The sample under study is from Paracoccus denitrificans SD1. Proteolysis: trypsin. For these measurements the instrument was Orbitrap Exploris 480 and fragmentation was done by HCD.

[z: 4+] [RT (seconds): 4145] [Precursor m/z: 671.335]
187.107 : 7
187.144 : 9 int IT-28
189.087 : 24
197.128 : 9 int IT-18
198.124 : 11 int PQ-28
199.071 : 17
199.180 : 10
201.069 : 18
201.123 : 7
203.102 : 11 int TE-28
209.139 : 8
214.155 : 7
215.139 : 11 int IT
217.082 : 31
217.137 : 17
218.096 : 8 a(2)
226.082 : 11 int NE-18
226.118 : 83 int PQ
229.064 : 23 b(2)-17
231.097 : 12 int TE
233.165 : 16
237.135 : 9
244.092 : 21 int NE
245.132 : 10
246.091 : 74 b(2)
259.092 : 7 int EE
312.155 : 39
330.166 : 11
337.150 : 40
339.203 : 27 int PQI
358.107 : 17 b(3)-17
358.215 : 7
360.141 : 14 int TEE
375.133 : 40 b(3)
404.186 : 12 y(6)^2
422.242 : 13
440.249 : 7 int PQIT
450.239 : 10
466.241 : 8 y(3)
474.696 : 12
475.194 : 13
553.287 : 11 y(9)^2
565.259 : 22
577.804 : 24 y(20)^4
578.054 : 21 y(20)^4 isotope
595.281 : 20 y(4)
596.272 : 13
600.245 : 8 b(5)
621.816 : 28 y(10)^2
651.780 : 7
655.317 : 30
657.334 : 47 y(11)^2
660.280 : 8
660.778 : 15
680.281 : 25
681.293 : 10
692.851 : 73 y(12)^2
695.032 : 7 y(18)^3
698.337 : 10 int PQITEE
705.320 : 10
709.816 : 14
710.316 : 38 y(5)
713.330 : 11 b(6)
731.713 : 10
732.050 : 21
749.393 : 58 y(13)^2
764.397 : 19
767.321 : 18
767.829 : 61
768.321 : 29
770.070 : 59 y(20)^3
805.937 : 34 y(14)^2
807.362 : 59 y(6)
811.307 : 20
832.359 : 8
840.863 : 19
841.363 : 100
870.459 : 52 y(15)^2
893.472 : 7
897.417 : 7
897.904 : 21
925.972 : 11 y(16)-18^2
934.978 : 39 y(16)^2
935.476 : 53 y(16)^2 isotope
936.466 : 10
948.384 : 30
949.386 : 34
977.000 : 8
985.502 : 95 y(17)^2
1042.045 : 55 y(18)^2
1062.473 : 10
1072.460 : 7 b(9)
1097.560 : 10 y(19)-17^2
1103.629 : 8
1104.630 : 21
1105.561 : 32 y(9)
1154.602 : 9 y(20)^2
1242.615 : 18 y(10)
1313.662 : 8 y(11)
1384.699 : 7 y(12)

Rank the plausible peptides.
MNEPQITEELIAAHGLKPDEYQR
Est. probability: 0.99
Apparently also in the isolation window: DTLFDVEEIHMDSESSR/3 at m/z 670.63, with b(2) 217.082, b(3) 330.166, y(5) 565.259, y(6) 680.281, y(8) 948.384